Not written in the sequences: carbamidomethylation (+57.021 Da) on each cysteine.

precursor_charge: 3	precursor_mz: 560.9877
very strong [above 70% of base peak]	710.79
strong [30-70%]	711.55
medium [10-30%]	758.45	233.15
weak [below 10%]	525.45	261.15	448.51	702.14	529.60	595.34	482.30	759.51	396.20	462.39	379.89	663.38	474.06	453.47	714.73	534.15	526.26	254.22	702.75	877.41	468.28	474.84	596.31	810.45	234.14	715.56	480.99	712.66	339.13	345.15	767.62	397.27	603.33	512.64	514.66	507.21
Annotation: 254.22 (y2) | 482.30 (y4) | 595.34 (y5) | 758.45 (y6) | 379.89 (y6^2) | 710.79 (y12^2) | 261.15 (b2) | 462.39 (b8^2) | 233.15 (a2) | 759.51 (y6 13C)
Proposed peptides:
- FIPR[+10.0083]ENGVYLIDVK[+8.0142] (0.99)
Molecular formula: C66[13C]12H123N13[15N]6O21
Calculated monoisotopic mass: 1679.9366 Da
Explained intensity: 52%
Backbone bonds with an ion: 5 of 13
Organism: Homo sapiens
Stretches of unproven order: F1-I2, P3-V8, I11-D12, V13-K14

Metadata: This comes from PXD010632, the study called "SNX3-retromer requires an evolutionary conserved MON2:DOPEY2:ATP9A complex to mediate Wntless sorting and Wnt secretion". The sample originates from Homo sapiens. The sample: strain: RPE-1; material: cell lysate; extract: GFP nanotrap immunoprecipitation; silac channels: GFP (light), GFP-SNX3 (medium), GFP-SNX12 (heavy). Proteins were subjected to digestion with trypsin. The measurements used LTQ Orbitrap Velos as the mass spectrometer and CID for fragmentation. Low-resolution MS/MS; allow 0.5 m/z on fragment masses.